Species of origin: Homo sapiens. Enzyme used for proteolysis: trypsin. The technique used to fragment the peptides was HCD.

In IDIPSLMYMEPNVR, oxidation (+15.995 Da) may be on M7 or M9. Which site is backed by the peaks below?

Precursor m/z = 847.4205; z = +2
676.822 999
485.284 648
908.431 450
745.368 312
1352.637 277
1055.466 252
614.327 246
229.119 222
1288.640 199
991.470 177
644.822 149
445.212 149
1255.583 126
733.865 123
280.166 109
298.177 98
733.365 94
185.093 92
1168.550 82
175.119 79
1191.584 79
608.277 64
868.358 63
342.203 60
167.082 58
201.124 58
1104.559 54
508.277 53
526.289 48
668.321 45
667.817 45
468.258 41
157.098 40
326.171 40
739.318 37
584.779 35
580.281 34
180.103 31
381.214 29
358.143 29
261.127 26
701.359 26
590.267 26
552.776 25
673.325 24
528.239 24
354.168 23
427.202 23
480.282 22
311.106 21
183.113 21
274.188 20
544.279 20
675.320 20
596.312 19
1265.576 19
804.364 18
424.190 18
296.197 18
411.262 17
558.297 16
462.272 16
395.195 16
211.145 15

IDIPSLM[Oxidation]YMEPNVR, modified at M7. M7 fits y6 at 745.368 and y7 at 908.431; the alternative, M9, fails to.

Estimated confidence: near certain
Ion assignments:
ion	m/z
int(PS-CO)	157.098
int(PS-H2O)	167.082
y1	175.119
int(PS)	185.093
a2	201.124
int(IP)	211.145
b2	229.119
int(LM[Oxidation])	261.127
y2	274.188
int(IPS-H2O)	280.166
int(IPS)	298.177
int(M[Oxidation]Y)	311.106
int(DIP)	326.171
b3	342.203
int(MEP)	358.143
int(IPSL)	411.262
int(LM[Oxidation]Y)	424.190
int(PSLM[Oxidation])	445.212
y4-NH3	468.258
y4	485.284
b5-H2O	508.277
b5	526.289
y8(2+)	528.239
y9-CH4SO(2+)	552.776
y9(2+)	584.779
y5-H2O	596.312
int(PSLM[Oxidation]Y)	608.277
y5	614.327
y11-CH4SO(2+)	644.822
y11-H2O(2+)	667.817
y11-H2O(2+) M+1	668.321
y11(2+)	676.822
y12(2+)	733.365
y12(2+) M+1	733.865
int(PSLM[Oxidation]YM)	739.318
y6	745.368
y7	908.431
y8-CH4SO	991.470
y8	1055.466
y9-CH4SO	1104.559
y9	1168.550
y10-CH4SO	1191.584
y10	1255.583
y11-CH4SO	1288.640
y11	1352.637